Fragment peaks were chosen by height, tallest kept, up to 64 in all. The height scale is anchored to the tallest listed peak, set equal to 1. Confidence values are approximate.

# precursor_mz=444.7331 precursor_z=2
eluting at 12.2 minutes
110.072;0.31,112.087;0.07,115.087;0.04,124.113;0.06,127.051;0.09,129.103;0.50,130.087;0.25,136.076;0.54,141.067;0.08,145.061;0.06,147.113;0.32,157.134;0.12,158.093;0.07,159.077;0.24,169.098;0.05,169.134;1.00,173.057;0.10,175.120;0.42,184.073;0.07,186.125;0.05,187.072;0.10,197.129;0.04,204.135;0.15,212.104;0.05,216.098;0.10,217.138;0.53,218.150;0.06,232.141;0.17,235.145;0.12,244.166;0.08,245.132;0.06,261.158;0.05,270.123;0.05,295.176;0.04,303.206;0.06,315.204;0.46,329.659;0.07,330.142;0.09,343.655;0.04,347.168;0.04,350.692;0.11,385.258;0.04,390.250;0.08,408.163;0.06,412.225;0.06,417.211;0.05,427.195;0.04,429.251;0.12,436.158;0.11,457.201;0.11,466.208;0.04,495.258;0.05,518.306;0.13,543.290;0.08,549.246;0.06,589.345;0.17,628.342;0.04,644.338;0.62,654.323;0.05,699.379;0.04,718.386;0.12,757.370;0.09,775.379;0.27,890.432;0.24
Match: LMTNNPAK
Estimated confidence: 99%
Modified residues: none | Elemental formula: C37H65N11O12S | Error: -2.1 ppm | Backbone bonds with an ion: 7 of 7 | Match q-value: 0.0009 | Measured neutral mass: 887.452 Da | Stretches of unproven order: none
Fragment matches: {"y1-18": 129.103, "y1-17": 130.087, "y1": 147.113, "a2": 217.138, "y2": 218.150, "b2": 245.132, "y3": 315.204, "int(TNN)": 330.142, "y4-17": 412.225, "int(TNNP)": 427.195, "y4": 429.251, "y5": 543.290, "y6": 644.338, "y7-18": 757.370, "y7": 775.379}

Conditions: Peptides were produced with trypsin as the protease. Fragmentation: HCD.